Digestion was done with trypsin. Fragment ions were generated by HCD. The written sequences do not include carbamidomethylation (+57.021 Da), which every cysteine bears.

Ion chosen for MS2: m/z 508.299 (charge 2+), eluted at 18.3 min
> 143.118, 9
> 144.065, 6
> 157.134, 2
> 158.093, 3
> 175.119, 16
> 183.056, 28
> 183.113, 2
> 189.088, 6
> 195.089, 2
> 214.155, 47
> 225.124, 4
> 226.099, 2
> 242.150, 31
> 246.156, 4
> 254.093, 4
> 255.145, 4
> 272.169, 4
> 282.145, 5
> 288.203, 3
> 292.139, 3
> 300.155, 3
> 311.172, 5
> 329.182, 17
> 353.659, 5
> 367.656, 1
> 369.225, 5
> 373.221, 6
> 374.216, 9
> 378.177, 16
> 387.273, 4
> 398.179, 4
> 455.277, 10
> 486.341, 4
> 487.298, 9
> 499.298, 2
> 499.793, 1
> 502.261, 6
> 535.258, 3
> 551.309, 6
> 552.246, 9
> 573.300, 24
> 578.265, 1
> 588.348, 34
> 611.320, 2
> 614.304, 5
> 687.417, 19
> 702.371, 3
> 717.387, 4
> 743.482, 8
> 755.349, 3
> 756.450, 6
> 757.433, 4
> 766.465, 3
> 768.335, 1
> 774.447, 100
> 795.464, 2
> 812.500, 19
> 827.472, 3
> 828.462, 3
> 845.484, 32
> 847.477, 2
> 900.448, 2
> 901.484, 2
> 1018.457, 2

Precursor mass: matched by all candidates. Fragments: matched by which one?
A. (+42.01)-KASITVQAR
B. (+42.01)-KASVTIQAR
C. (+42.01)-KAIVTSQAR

Option B.

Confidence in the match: very high, 99%
Peak assignments:
* 143.118 = a1
* 158.093 = y1-NH3
* 175.119 = y1
* 214.155 = a2
* 225.124 = b2-NH3
* 242.150 = b2
* 246.156 = y2
* 311.172 = b3-H2O
* 329.182 = b3
* 374.216 = y3
* 487.298 = y4
* 499.298 = precursor-H2O(2+)
* 588.348 = y5
* 687.417 = y6
* 774.447 = y7
* 827.472 = y8-H2O
* 828.462 = y8-NH3
* 845.484 = y8